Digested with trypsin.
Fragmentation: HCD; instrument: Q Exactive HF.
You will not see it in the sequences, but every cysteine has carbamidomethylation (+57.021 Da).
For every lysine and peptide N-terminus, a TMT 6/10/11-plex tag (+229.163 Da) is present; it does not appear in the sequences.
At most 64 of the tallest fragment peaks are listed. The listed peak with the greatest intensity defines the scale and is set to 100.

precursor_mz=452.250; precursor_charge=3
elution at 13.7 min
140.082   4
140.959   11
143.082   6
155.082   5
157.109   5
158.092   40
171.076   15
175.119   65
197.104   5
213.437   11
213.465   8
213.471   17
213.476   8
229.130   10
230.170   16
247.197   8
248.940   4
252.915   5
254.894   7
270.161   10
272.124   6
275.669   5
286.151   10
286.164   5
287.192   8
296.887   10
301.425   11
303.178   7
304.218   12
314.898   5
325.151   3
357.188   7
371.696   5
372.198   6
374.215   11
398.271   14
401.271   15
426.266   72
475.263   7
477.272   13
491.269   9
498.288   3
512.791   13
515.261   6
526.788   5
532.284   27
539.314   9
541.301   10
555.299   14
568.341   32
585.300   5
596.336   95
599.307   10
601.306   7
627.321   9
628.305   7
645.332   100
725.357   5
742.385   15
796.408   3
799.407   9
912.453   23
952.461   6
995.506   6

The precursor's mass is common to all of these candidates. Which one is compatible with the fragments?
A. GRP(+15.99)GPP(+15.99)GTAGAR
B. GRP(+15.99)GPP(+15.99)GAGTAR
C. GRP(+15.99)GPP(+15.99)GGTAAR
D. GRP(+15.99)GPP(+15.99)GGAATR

A; GRP(+15.99)GPP(+15.99)GTAGAR. Matching the b and y ions to the spectrum gives 14 for A, 10 for B, 10 for C and 9 for D.

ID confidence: 90%
Peak labels: int(P(+15.99)G-28) 143.08 | int(GP) 155.08 | y1-18 157.11 | y1-17 158.09 | int(P(+15.99)G) 171.08 | y1 175.12 | y2-17 229.13 | intact tag 230.17 | b3-17^2 270.16 | int(P(+15.99)GT) 272.12 | y3-17 286.15 | b1 287.19 | y3 303.18 | int(GPP(+15.99)G) 325.15 | y4-17 357.19 | y8^2 371.70 | y4 374.22 | b2-17 426.27 | y5 475.26 | b8^2 491.27 | y6-17 515.26 | b9^2 526.79 | y6 532.28 | b3-17 539.31 | b10^2 555.30 | b4-17 596.34 | y7-18 627.32 | y7-17 628.31 | y7 645.33 | y8-17 725.36 | y8 742.39 | y9 799.41 | y10 912.45